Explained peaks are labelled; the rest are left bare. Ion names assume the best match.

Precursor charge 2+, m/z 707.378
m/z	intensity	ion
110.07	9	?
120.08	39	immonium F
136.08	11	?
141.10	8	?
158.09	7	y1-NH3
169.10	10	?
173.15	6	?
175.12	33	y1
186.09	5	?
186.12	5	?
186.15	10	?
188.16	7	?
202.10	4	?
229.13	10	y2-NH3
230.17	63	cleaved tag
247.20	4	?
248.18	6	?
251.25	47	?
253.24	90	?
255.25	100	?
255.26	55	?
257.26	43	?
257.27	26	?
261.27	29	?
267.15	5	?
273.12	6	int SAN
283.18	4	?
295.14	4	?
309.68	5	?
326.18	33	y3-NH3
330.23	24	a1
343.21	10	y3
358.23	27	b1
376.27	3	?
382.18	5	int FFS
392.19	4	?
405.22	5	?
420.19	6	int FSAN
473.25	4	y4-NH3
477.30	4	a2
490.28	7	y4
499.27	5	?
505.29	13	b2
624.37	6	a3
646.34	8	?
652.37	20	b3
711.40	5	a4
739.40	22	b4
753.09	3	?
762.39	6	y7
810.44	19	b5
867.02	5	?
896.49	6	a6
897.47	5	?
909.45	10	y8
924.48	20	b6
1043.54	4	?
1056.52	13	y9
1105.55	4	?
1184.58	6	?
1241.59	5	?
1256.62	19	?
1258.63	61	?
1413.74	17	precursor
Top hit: [+229.1629]-QFFSANFPAR (99%)
Mods: a TMT 6/10/11-plex tag on the N-terminus | Explained intensity: 41% | Bonds covered: 8 of 9 | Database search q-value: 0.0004 | Species: Cyprinodon variegatus | Order not shown by the fragments: P8-A9

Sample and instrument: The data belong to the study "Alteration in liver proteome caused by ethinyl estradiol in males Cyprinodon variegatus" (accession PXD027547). Biological source: Cyprinodon variegatus. Conditions of this sample: run type: fraction series; material: liver; sex: male; TMT mix: 5 ethinyl estradiol 100 ng/L pools and 5 solvent control (DMSO) pools; time: 7 days exposure. Proteins were proteolysed with trypsin. Measured on LTQ Orbitrap Elite.